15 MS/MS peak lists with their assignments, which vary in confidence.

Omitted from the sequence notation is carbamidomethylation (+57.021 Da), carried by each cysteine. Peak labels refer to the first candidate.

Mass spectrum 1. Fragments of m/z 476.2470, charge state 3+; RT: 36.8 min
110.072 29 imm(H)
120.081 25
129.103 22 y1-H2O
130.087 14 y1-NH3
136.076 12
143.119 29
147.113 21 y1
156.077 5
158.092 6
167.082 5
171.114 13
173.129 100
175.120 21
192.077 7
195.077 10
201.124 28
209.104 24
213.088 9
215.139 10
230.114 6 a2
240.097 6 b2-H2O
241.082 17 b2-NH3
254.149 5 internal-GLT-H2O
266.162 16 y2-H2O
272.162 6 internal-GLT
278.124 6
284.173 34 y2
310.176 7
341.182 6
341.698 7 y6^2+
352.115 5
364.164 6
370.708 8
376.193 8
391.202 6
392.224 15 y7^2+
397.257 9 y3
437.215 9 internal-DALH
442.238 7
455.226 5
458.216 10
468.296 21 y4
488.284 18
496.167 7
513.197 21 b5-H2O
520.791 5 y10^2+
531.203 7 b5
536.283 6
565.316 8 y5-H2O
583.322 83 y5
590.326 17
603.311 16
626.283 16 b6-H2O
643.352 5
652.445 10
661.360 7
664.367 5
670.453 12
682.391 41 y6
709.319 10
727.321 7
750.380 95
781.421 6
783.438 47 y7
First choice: QEESGLTVDALHK - 99%
PTMs: none | Elemental formula: C60H99N17O23 | Explained intensity: 44% | Protein: Oxidized purine nucleoside triphosphate hydrolase (NUDT1, P36639)

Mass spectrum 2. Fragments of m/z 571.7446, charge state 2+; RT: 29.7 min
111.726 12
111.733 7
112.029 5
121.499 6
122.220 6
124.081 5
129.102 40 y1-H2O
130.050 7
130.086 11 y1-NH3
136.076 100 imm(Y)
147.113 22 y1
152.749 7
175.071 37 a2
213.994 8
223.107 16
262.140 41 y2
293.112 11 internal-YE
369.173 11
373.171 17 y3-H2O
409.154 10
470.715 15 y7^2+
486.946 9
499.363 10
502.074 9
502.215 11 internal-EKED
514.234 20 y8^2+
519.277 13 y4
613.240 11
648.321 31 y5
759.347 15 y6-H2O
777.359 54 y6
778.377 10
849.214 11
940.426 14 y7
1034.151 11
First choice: DSYEEKEDK - 99%
PTMs: none | Elemental formula: C47H71N11O22 | Explained intensity: 72% | Protein: Centrosomal AT-AC splicing factor (CENATAC, Q86UT8)

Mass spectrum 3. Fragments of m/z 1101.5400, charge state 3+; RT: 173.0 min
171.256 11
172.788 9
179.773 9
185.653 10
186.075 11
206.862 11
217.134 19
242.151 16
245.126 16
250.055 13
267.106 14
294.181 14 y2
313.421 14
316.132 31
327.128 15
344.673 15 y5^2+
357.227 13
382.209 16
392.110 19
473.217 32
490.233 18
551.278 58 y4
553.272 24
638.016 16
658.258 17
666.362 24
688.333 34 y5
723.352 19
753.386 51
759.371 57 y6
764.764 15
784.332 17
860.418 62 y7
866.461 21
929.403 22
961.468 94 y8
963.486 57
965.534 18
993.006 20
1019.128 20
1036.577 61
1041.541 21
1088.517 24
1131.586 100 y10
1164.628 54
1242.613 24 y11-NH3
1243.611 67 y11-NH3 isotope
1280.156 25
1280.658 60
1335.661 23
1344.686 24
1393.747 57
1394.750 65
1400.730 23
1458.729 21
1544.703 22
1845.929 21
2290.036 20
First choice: GAMEDLQDTFIVHTIEEIQGLTTAHEQFK selected as M+1 - 85%
PTMs: none | Elemental formula: C145H225N37O49S | Explained intensity: 31% | Protein: Alpha-actinin-1 (ACTN1, P12814)

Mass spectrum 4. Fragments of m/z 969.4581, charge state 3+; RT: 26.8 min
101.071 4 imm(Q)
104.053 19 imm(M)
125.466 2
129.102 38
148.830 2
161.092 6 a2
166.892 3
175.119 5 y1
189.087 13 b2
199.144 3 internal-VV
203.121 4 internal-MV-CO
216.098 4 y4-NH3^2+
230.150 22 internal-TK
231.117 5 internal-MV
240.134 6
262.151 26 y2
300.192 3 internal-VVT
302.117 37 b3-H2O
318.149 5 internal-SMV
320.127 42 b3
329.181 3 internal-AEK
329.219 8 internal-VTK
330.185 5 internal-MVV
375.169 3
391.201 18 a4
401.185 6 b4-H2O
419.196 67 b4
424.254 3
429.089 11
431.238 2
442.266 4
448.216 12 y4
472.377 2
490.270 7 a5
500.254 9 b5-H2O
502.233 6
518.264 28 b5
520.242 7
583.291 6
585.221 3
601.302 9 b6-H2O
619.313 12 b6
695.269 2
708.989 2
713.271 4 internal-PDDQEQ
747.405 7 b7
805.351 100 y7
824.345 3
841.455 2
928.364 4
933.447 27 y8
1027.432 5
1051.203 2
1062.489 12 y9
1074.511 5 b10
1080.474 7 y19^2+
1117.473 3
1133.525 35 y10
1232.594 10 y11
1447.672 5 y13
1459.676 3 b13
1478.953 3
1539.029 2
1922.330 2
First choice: TSMVVTKPDDQEQSQVAEKPMEGESR - 99%
PTMs: none | Elemental formula: C118H196N34O47S2 | Explained intensity: 82% | Protein: Inter-alpha-trypsin inhibitor heavy chain H4 (ITIH4, Q14624)

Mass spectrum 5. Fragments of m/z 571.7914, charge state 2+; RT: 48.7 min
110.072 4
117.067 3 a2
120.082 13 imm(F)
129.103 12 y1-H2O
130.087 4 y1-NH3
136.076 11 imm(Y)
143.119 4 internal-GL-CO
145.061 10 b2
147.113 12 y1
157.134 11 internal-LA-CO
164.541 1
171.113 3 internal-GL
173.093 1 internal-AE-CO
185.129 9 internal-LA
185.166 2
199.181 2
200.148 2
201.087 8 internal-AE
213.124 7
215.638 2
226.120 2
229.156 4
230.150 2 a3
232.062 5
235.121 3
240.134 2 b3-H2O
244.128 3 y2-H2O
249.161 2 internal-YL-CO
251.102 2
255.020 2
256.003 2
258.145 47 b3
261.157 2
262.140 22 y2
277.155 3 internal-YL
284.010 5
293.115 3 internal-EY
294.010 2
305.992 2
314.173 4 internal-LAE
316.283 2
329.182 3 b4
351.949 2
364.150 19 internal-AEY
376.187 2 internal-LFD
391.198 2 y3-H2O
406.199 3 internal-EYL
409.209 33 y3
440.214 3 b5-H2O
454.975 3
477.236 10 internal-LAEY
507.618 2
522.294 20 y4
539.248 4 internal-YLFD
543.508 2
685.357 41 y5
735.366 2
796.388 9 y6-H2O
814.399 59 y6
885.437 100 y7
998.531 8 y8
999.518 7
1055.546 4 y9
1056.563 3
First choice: SGLAEYLFDK - 99%
PTMs: none | Elemental formula: C53H79N11O17 | Explained intensity: 87% | Protein: Ferritin heavy chain (FTH1, P02794)

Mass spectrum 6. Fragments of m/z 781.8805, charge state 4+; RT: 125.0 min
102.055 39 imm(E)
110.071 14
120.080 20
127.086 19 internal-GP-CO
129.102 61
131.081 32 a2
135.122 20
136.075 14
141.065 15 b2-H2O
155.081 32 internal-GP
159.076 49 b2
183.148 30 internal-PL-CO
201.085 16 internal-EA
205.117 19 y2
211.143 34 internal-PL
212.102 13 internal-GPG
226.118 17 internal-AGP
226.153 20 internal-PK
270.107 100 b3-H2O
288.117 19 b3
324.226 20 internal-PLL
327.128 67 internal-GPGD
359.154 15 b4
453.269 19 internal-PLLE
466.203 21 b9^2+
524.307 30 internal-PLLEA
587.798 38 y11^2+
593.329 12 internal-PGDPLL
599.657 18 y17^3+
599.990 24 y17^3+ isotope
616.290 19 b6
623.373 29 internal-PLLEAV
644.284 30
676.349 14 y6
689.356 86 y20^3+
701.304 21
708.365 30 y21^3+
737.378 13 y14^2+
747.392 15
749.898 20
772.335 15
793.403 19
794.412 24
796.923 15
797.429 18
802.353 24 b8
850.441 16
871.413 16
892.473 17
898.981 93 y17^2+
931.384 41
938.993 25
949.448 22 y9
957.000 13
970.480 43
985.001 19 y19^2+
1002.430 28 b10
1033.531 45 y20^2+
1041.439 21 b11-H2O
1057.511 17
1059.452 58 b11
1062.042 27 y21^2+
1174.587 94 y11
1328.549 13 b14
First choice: ASEAKEGEEAGPGDPLLEAVPKTGDEKDVSV - 99%
PTMs: none | Elemental formula: C132H214N34O53 | Explained intensity: 73% | Protein: Hsp90 co-chaperone Cdc37 (CDC37, Q16543)

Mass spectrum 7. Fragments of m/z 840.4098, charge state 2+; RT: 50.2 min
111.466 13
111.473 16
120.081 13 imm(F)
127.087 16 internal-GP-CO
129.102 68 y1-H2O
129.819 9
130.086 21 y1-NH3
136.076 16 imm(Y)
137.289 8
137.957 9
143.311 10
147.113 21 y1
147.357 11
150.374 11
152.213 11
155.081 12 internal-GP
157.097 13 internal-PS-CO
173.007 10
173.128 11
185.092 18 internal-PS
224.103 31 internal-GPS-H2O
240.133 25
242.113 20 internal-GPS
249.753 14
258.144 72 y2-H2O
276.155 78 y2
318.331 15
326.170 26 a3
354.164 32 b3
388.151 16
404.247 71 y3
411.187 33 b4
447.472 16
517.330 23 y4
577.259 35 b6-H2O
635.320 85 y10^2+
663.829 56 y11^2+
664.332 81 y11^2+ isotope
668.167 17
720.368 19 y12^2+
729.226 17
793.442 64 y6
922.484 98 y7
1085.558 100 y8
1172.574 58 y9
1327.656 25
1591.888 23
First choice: (pyro)-QEIGPSYEEFLKEK - 99%
PTMs: cyclisation to pyroglutamate on the N-terminus | Elemental formula: C77H114N16O26 | Explained intensity: 80% | Protein: Centrosomal AT-AC splicing factor (CENATAC, Q86UT8)

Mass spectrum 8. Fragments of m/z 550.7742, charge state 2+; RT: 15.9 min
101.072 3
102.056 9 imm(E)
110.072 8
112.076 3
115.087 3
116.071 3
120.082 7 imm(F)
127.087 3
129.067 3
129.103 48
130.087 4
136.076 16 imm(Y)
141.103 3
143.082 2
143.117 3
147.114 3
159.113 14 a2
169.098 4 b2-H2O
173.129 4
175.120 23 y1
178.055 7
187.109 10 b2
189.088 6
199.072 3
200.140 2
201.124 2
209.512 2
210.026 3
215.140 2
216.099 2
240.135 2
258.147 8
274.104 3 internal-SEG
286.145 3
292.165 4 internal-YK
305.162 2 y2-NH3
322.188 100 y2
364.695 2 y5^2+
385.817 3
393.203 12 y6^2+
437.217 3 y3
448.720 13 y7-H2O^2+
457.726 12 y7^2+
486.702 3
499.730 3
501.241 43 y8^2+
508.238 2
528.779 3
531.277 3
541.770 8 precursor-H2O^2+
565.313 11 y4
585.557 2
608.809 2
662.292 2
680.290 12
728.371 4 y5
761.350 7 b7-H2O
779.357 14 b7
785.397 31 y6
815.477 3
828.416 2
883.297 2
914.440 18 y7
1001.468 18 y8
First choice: VSEGYKDFR - 99%
PTMs: none | Elemental formula: C49H73N13O16 | Explained intensity: 69% | Protein: Cytidine deaminase (CDA, P32320)

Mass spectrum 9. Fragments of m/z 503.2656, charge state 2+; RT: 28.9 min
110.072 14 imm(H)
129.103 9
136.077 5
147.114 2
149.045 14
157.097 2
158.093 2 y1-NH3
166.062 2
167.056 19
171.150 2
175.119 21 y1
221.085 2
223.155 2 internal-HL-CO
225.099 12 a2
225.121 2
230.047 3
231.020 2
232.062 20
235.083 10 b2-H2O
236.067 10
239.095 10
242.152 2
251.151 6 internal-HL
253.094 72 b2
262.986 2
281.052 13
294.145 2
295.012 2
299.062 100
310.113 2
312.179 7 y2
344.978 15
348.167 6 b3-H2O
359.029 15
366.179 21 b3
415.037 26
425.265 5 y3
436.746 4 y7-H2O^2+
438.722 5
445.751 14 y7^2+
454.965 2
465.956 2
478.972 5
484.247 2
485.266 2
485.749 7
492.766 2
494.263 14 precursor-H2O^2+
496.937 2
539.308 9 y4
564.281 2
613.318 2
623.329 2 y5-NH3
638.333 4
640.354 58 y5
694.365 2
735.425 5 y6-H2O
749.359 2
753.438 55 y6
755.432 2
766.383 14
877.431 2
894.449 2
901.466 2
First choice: DHLTNLHR - 99%
PTMs: none | Elemental formula: C42H68N16O13 | Explained intensity: 50% | Protein: Ferritin light chain (FTL, P02792)

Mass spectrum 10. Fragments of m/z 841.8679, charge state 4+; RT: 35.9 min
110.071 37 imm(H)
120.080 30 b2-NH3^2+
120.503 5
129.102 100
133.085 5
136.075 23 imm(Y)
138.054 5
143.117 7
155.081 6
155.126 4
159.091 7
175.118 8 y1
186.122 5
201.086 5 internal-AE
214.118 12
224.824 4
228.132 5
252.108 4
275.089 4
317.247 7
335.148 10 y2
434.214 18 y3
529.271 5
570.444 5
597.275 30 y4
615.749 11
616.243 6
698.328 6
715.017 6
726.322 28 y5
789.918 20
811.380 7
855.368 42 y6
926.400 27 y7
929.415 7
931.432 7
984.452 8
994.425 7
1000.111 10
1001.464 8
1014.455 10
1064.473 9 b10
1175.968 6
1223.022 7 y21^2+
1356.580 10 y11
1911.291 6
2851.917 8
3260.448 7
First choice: RVGQSMNM(ox)GSDFDVFAHITNNTAEEYVCR - 45%; or RVGQSM(ox)NMGSDFDVFAHITNNTAEEYVCR - 40%
Protein: Protein-glutamine gamma-glutamyltransferase 2 (TGM2, P21980)

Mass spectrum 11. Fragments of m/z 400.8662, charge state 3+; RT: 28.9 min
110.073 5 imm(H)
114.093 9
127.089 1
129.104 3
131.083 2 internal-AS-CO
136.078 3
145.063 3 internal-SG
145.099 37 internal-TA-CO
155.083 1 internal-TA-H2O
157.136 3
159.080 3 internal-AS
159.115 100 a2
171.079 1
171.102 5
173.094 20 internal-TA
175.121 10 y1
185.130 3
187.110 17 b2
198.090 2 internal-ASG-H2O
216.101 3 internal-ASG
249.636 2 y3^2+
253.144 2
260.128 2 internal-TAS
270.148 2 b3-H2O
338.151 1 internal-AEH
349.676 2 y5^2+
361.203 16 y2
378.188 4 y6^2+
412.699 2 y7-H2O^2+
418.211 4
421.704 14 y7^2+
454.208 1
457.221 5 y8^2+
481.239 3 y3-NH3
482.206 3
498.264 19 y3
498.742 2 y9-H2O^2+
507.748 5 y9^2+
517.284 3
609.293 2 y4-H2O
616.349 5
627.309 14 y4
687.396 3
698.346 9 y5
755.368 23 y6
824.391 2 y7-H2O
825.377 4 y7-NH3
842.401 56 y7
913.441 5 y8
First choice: SVTASGAEHWR - 99%
PTMs: none | Elemental formula: C51H77N17O17 | Explained intensity: 89% | Protein: Synaptotagmin-11 (SYT11, Q9BT88)

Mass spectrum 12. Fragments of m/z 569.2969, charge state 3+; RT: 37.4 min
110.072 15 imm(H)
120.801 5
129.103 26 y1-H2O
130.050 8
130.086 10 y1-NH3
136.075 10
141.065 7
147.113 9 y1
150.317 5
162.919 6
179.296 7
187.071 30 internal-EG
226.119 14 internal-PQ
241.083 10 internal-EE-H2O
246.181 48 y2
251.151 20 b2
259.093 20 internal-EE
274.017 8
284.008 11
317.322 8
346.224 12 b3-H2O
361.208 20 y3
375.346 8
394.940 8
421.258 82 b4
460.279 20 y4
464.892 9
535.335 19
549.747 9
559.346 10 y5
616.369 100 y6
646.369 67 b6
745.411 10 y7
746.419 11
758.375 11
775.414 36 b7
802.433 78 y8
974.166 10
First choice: HLLGPQEEGEGVVDVK - 99%
PTMs: none | Elemental formula: C74H120N20O26 | Explained intensity: 80% | Protein: Peroxisomal membrane protein PEX14 (PEX14, O75381)

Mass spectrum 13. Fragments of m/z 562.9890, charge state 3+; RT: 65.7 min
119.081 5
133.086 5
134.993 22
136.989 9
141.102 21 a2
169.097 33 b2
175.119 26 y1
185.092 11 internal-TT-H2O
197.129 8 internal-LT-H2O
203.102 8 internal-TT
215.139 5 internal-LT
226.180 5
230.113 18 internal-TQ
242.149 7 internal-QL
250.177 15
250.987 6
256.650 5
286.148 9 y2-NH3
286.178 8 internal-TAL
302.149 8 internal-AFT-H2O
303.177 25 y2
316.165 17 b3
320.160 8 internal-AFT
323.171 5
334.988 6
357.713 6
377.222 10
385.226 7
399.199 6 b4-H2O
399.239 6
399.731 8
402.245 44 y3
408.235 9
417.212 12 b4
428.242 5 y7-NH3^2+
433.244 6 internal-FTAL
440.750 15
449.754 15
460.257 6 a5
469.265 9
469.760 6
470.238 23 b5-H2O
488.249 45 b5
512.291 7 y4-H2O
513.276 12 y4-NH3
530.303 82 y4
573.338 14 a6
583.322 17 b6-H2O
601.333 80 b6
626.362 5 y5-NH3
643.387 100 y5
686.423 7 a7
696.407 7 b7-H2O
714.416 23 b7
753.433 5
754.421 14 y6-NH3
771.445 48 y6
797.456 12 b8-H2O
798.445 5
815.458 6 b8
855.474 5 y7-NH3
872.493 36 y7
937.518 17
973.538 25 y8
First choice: PAFTALLTTQLQVQR - 99%
PTMs: none | Elemental formula: C76H127N21O22 | Explained intensity: 81% | Protein: Cysteine-rich secretory protein 2 (CRISP2, P16562)

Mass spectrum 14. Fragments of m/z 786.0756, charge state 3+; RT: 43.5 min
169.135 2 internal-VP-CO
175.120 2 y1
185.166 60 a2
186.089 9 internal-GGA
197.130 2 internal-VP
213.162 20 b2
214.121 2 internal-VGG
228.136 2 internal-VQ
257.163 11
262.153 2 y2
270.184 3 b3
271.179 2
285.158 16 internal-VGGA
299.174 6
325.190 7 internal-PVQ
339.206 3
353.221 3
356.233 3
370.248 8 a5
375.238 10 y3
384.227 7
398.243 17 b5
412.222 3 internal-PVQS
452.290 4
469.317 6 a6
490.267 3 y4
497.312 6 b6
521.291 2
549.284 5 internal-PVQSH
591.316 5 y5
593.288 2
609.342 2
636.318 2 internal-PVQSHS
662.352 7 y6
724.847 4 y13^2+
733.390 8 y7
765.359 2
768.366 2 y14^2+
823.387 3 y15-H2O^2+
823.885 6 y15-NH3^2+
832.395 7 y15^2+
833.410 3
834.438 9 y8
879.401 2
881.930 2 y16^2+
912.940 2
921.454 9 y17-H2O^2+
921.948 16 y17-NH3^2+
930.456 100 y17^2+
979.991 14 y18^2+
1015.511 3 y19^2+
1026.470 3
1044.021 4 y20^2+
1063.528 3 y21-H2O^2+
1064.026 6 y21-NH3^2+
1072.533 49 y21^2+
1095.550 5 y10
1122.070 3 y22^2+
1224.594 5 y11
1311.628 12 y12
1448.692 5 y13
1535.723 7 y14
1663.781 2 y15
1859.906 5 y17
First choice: LVGGAVPVQSHSENFTAATDLSR - 99%
PTMs: none | Elemental formula: C101H162N30O35 | Explained intensity: 89% | Protein: Tumor necrosis factor receptor superfamily member 19 (TNFRSF19, Q9NS68)

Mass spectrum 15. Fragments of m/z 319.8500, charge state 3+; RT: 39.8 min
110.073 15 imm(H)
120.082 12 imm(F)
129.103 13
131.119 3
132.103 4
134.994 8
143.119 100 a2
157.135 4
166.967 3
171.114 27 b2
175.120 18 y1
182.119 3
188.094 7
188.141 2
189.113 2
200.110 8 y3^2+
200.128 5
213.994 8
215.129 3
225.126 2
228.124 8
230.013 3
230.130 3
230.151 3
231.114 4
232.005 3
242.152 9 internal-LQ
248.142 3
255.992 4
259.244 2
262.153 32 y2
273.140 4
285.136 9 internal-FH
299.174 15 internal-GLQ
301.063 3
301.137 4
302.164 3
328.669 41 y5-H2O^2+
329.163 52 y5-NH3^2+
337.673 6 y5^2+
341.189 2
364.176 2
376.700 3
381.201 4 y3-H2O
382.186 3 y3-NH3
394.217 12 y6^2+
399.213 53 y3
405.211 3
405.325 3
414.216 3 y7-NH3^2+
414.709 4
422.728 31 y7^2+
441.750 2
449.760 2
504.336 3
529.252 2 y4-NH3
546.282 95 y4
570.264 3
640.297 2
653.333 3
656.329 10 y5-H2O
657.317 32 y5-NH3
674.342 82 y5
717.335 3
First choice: LGLQFHSR - 99%
PTMs: none | Elemental formula: C43H68N14O11 | Explained intensity: 82% | Protein: Mitochondrial import inner membrane translocase subunit TIM44 (TIMM44, O43615)

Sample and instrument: Sample organism: Homo sapiens. Spectra were acquired by HCD fragmentation.